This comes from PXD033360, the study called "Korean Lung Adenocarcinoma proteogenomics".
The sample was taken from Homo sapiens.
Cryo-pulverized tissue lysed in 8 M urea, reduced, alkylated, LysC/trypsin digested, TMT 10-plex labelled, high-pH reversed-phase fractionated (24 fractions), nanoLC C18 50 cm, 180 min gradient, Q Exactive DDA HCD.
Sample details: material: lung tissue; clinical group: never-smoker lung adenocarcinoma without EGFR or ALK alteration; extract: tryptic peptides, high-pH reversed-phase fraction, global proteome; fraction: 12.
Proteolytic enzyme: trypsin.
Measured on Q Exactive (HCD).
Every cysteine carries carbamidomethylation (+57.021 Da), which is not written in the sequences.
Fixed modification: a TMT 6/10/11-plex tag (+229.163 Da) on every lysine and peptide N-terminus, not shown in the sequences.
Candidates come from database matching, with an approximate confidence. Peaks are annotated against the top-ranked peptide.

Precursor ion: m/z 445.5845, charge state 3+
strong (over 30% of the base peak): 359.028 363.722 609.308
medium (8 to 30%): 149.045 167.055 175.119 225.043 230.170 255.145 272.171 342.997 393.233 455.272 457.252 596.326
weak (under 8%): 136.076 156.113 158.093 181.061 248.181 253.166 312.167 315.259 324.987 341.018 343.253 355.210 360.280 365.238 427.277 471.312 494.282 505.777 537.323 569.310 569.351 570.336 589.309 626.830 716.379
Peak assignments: {"175.119": "y1 +R", "272.171": "y2 +P", "457.252": "y4 +GQ", "363.722": "y6++ +IR", "393.233": "b1 +Y", "494.282": "b2 +T", "609.308": "b3 +D", "158.093": "y1-NH3", "255.145": "y2-NH3", "596.326": "y5-NH3", "355.210": "y6-NH3++", "365.238": "a1", "455.272": "IRGQ internal", "136.076": "imm. Y", "230.170": "tag ion"}
Suggested sequence: YTDIRGQPR
Match probability: 0.99
PTMs: only the fixed ones | Bonds covered: 6 of 8 | Protein: T-complex protein 1 subunit alpha (TCP1, P17987) | Protein's organism: Homo sapiens | Stretches of unproven order: I4-R5, G6-Q7